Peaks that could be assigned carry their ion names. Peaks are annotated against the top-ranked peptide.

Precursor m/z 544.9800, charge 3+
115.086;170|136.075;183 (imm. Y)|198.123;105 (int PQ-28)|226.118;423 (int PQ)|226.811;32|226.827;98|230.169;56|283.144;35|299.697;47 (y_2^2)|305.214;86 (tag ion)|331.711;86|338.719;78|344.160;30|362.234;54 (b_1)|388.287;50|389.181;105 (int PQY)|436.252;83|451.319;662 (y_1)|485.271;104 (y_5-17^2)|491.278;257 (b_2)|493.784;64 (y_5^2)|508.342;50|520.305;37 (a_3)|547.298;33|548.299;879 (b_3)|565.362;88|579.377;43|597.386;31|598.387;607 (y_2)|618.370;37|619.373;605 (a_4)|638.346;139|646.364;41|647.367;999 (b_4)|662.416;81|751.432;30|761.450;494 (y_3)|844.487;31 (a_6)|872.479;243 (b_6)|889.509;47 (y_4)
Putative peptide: (tmtpro)-GEGVPQYFK(tmtpro) (0.99)
Modified residues: a TMTpro tag on the N-terminus and a TMTpro tag on K9
Chemical formula: C64[13C]14H119N13[15N]4O20
Matched intensity: 82%
Bond coverage: 8 of 8
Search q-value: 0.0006
Source protein: Fumarate hydratase class I (fumB, Q6ML67)
Residues the ladder does not order: none

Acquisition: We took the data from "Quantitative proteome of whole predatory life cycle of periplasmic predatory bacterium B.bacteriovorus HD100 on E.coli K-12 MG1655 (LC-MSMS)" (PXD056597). organism=Bdellovibrio bacteriovorus HD100. Conditions of this sample: strain: HD100 and K-12 MG1655; material: cell pellet; genotype: wild type; medium: Ca/HEPES buffer. For digestion, trypsin was used. Recorded on Orbitrap Fusion Lumos.